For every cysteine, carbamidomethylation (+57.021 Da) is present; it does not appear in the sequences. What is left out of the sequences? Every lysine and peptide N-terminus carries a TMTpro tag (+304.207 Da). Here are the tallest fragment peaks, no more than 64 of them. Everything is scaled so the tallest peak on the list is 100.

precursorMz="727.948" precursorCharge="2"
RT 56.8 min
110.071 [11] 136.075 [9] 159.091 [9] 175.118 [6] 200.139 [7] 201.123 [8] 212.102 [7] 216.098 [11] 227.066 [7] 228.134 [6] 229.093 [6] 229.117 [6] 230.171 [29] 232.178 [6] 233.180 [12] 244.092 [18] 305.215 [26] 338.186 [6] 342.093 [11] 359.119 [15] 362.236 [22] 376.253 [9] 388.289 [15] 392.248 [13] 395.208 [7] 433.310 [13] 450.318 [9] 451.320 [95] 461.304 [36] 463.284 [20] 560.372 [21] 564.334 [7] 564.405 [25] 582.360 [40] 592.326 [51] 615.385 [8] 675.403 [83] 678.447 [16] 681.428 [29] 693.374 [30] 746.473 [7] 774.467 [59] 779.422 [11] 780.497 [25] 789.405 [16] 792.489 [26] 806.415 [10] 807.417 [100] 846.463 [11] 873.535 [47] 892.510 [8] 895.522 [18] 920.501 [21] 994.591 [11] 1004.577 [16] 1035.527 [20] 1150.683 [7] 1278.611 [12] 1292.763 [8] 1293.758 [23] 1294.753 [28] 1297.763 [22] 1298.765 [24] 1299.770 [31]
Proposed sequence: GVVDVVMK
Chance of being right: 99%
Next best: none in contention
PTMs: only the fixed ones
Monoisotopic mass: 1453.8824 Da
Protein match: Ribosome-releasing factor 2, mitochondrial (GFM2, Q969S9)
Observed mass: 1453.881 Da
Marked peaks:
451.320 → y1
582.360 → y2
681.428 → y3
780.497 → y4
895.522 → y5
994.591 → y6
362.236 → b1
461.304 → b2
560.372 → b3
675.403 → b4
774.467 → b5
873.535 → b6
1004.577 → b7
433.310 → a2
746.473 → a5
305.215 → cleaved tag

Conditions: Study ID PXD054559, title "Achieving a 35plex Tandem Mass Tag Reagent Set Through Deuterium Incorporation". Biological source: Homo sapiens. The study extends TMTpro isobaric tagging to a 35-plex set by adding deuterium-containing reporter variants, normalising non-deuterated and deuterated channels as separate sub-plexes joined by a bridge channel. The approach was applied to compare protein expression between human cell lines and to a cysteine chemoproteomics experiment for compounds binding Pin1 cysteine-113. Sample details: material: cells. The proteins were cleaved with trypsin. The spectra were recorded with HCD fragmentation.